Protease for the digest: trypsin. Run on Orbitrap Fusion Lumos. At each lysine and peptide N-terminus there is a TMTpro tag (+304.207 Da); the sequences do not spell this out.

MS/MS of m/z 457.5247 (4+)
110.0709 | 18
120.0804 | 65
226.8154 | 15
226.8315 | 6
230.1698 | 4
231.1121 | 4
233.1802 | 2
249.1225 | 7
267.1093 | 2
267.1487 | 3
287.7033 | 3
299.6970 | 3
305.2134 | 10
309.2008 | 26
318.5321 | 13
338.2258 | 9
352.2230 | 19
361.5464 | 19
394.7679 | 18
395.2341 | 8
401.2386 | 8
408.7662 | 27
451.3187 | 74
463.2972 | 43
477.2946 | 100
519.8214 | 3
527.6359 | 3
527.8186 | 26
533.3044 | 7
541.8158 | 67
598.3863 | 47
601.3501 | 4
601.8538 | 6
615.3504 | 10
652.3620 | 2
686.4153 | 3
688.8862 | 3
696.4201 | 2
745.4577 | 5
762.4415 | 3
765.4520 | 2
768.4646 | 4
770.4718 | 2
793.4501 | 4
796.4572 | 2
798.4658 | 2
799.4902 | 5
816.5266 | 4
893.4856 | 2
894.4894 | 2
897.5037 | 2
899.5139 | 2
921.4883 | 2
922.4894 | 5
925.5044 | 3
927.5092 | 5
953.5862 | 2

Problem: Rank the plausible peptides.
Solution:
* IREIHEFFK: confident, 99%

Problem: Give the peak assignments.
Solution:
451.32 → y1 +K
598.39 → y2 +F
299.70 → y2(2+)
745.46 → y3 +F
287.70 → b2(2+) +IR
352.22 → b3(2+) +E
816.53 → b4 +I
408.77 → b4(2+)
953.59 → b5 +H
477.29 → b5(2+)
318.53 → b5(3+)
541.82 → b6(2+) +E
361.55 → b6(3+)
615.35 → b7(2+) +F
688.89 → b8(2+) +F
686.42 → b3-NH3
799.49 → b4-NH3
533.30 → b6-NH3(2+)
267.11 → HE internal
110.07 → immonium H
120.08 → immonium F
305.21 → intact tag

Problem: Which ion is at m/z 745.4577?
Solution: The ion at m/z 745.4577 is y3, corresponding to the last 3 residues (FFK), charge 1+.

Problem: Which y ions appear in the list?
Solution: y1, y2 and y3.